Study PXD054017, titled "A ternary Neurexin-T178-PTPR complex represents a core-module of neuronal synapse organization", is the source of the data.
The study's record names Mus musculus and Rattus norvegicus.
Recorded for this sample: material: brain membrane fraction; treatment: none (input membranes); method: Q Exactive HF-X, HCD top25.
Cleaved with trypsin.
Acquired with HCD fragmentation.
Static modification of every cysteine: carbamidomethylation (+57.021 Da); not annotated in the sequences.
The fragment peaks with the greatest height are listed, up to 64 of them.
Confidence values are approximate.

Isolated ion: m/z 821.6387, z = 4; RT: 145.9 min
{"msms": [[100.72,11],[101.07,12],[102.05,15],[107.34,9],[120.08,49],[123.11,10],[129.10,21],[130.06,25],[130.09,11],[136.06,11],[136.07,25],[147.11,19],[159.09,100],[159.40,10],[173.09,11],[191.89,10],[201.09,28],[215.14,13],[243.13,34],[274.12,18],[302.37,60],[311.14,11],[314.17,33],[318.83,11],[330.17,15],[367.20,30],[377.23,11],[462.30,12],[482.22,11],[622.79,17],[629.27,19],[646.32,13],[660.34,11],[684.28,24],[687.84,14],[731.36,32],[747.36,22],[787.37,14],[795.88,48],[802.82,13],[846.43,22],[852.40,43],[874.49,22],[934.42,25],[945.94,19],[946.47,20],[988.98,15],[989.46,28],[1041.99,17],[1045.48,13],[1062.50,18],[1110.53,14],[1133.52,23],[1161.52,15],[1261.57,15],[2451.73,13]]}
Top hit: AELFAQSCSALESWLESLQAQLHSDDYGK [0.99]
Molecular formula: C143H215N37O50S
Mass error: +3.6 ppm
Bonds covered: 17 of 28
Observed mass: 3282.526 Da
Explained peaks: 101.07 (Imm-Q) | 102.05 (Imm-E) | 120.08 (Imm-F) | 129.10 (y1-H2O) | 130.09 (y1-NH3) | 136.07 (Imm-Y) | 147.11 (y1) | 159.09 (Imm-W) | 173.09 (a2) | 201.09 (b2) | 215.14 (int EL-CO) | 243.13 (int EL) | 274.12 (int SW) | 314.17 (b3) | 330.17 (int LES) | 367.20 (y3) | 482.22 (y4) | 622.79 (y11-NH3(2+)) | 660.34 (b6) | 684.28 (y6) | 687.84 (y12(2+)) | 731.36 (y13(2+)) | 747.36 (b7) | 787.37 (y14-NH3(2+)) | 795.88 (y14(2+)) | 852.40 (y15(2+)) | 934.42 (y8) | 988.98 (y17(2+)) | 989.46 (y17(2+) isotope) | 1045.48 (y9-NH3) | 1062.50 (y9) | 1133.52 (y10) | 1161.52 (b11-NH3) | 1261.57 (y11)